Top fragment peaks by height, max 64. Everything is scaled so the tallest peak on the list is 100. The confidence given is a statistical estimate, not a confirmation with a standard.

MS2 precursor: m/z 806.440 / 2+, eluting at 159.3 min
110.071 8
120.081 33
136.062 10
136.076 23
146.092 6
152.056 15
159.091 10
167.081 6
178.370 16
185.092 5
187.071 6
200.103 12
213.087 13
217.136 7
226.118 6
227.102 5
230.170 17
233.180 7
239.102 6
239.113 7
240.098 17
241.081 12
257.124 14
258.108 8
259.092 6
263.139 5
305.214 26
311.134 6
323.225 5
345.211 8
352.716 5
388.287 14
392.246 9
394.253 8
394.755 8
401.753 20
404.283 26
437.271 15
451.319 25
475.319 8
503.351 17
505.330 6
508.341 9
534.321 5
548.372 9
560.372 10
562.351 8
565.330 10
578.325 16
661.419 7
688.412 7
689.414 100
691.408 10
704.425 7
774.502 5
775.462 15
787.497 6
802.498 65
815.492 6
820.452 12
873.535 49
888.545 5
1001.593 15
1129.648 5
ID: (+304.21)-VVGELAQQMIGY
Confidence: 99%
Other contenders: none close
Mods: a TMTpro tag on the N-terminus | Chemical formula: C66[13C]7H119N15[15N]2O21S | Explained intensity: 41% | Bond coverage: 9 of 11 | Taxon: Mus musculus | Peptide ends: one end was not made by the enzyme
Peak annotations:
136.076  imm. Y
239.102  y2
305.214  intact tag
404.283  b1
503.351  b2
560.372  b3
661.419  a4
689.414  b4
774.502  a5
802.498  b5
873.535  b6
1001.593  b7
1129.648  b8

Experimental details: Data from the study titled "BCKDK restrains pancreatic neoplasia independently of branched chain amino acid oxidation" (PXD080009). Biological source: Mus musculus. Sample details: material: pancreas tissue; extract: phosphopeptide enrichment (Fe-NTA). Enzymatic digestion was performed using trypsin. Acquisition details: instrument Orbitrap Fusion Lumos, fragmentation HCD.